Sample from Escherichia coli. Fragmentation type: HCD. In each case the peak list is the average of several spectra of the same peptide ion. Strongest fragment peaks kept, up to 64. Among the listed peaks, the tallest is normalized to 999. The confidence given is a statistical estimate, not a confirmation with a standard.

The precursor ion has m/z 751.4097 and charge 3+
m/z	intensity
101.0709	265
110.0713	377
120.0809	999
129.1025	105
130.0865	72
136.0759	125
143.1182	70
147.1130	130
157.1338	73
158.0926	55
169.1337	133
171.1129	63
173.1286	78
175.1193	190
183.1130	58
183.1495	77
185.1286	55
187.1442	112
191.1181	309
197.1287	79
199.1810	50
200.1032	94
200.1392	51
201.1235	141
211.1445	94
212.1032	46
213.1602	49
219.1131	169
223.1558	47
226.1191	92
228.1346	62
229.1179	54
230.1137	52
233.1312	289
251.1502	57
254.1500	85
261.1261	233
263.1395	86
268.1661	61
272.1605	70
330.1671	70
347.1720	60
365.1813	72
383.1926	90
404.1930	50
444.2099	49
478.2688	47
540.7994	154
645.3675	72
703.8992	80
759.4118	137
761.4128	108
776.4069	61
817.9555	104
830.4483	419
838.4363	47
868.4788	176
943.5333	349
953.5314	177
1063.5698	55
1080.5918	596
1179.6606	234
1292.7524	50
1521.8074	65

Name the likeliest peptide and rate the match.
{"FAQGLTLDNLVHLANQQLTR": 0.99}

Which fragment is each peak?
- 120.0809: imm. F
- 1080.5918: y9
- 830.4483: y7
- 110.0713: imm. H
- 943.5333: y8
- 191.1181: a2
- 101.0709: imm. Q
- 1179.6606: y10
- 175.1193: y1
- 953.5314: y17²⁺
- 219.1131: b2
- 540.7994: y9²⁺
- 201.1235: int(LD-CO)
- 759.4118: y6
- 761.4128: y13²⁺
- 817.9555: y14²⁺
- 200.1032: int(AQ)
- 254.1500: int(GLT-H2O)
- 703.8992: y12²⁺
- 157.1338: int(LA-CO)
- 645.3675: y5
- 330.1671: int(TLD)
- 143.1182: int(GL-CO)
- 272.1605: int(GLT)
- 1521.8074: y13
- 171.1129: int(GL)
- 228.1346: int(NL)
- 347.1720: b3
- 251.1502: int(HL)
- 1063.5698: y9-NH3
- 158.0926: y1-NH3
- 185.1286: int(LA)
- 229.1179: int(LD)
- 200.1392: int(NL-CO)
- 404.1930: b4
- 1292.7524: y11
- 444.2099: int(TLDN)
- 213.1602: int(LV)
- 223.1558: int(HL-CO)

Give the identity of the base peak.
At m/z 120.0809 the ion is imm. F, which denotes the immonium ion of phenylalanine.

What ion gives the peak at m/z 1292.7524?
That's y11 at m/z 1292.7524, in other words the last 11 residues (LVHLANQQLTR), charge 1+.